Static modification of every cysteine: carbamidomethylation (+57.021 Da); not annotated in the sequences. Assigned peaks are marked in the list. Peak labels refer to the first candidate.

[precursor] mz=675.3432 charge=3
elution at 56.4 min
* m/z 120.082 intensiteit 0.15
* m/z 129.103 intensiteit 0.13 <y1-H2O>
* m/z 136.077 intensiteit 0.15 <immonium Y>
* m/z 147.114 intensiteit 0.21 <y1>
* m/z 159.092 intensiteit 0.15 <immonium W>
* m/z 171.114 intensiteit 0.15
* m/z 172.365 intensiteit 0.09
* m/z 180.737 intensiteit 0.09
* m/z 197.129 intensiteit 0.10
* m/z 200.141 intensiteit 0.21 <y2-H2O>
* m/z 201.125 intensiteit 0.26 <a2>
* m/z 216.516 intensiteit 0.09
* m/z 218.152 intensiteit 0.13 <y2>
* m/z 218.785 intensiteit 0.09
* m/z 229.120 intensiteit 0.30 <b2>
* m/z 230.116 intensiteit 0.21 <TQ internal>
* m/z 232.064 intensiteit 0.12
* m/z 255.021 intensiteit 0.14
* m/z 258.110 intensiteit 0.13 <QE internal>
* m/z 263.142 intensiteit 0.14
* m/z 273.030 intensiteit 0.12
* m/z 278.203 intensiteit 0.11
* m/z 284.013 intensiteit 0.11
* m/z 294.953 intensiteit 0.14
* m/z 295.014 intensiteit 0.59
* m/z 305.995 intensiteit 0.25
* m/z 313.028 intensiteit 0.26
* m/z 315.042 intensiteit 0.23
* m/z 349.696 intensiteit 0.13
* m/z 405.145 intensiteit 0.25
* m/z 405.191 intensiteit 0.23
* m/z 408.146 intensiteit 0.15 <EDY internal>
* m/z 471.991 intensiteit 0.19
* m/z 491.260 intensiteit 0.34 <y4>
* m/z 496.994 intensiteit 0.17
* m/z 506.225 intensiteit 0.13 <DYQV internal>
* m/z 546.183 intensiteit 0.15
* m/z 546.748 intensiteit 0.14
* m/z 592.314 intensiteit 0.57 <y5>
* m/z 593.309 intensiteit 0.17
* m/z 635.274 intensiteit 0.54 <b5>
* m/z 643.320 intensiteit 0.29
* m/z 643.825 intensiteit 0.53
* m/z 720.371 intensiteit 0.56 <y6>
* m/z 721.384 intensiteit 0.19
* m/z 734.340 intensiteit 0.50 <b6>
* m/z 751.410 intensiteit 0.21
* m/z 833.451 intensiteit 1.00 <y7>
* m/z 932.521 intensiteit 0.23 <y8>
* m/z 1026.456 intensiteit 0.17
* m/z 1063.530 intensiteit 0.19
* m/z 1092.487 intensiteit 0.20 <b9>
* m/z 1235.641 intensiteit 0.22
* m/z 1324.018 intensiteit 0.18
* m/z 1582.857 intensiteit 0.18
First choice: VEDYQVTQEVLQTSWAK
How sure: secure, 99%
Alternatives: none
PTMs: none
Chemical formula: C90H138N22O31
Calculated mass: 2022.9898 Da
From protein: Uncharacterized protein C6orf141 (C6orf141, Q5SZD1)
Protein positions: 162-178
Observed mass: 2023.008 Da
Residues whose order the peaks leave open: V1-E2, D3-Q5, T7-E9, S14-W15

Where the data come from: The sample is from Homo sapiens. enzyme=trypsin. Ion dissociation was performed by HCD.